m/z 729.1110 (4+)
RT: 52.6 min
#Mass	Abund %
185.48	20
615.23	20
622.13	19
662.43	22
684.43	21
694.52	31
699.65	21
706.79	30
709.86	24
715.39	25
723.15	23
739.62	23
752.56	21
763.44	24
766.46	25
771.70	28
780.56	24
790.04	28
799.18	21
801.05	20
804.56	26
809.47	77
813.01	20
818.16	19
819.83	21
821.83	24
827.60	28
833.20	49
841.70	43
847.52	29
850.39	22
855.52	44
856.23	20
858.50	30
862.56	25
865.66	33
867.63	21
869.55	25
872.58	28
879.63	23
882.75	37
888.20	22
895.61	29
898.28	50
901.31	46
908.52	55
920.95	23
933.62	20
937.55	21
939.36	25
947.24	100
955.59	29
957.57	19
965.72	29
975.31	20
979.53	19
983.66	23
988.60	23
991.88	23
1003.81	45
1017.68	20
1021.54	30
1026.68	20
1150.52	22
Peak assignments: b(17)^2+ at 947.24, y(7) at 809.47, y(8) at 908.52, b(15)^2+ at 833.20, y(24)^3+ at 901.31, b(18)^2+ at 1003.81, b(16)^2+ at 882.75, y(6) at 694.52, y(9) at 1021.54, y(10) at 1150.52
Peptide: VLYQEGSQANRHAPLVELVDEDSESK
Confidence: fairly high
Close rivals: none close
Formula: C124H197N35O46 | Monoisotopic mass: 2912.4152 Da | Mass error: -0.1 ppm | Explained intensity: 27% | Cleavages seen: 7 of 25 | Species: Pogona vitticeps | Residues whose order the peaks leave open: V1-L2, Y3-L15, E21-K26

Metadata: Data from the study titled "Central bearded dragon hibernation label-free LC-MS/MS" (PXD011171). The sample is from Pogona vitticeps. The protein sample was treated with trypsin for digestion. Data acquired on Orbitrap Fusion Lumos. Fragments were measured at unit resolution, so match them within 0.5 m/z.